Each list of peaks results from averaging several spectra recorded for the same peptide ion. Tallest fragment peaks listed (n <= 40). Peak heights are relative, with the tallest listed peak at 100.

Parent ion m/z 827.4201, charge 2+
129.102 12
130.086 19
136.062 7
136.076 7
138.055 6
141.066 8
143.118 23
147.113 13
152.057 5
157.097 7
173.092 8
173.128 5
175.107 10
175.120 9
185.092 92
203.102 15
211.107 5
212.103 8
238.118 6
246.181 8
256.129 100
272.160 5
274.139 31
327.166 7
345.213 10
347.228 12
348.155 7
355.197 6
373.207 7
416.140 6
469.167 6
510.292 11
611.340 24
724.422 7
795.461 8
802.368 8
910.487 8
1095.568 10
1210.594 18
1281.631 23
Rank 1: TTAVAN(deam)GQDAITYTVK (very high)
Modifications: deamidation on N6
Calculated mass: 1652.8257 Da
Backbone bonds with an ion: 13 of 15
Order taken from the database: G7-Q8
Matched peaks: 129.102 [y1-H2O+], 130.086 [y1-NH3+], 136.076 [imm(Y)], 147.113 [y1+], 173.092 [internal-TA], 175.107 [a2+], 185.092 [b2-H2O+], 203.102 [b2+], 246.181 [y2+], 256.129 [b3-H2O+], 272.160 [internal-TAV], 274.139 [b3+], 345.213 [a4+], 347.228 [y3+], 355.197 [b4-H2O+], 373.207 [b4+], 416.140 [internal-N(deam)GQD], 510.292 [y4+], 611.340 [y5+], 724.422 [y6+], 795.461 [y7+], 910.487 [y8+], 1095.568 [y10+], 1210.594 [y11+], 1281.631 [y12+]

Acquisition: The sample under study is from Escherichia coli. Fragmentation used: HCD.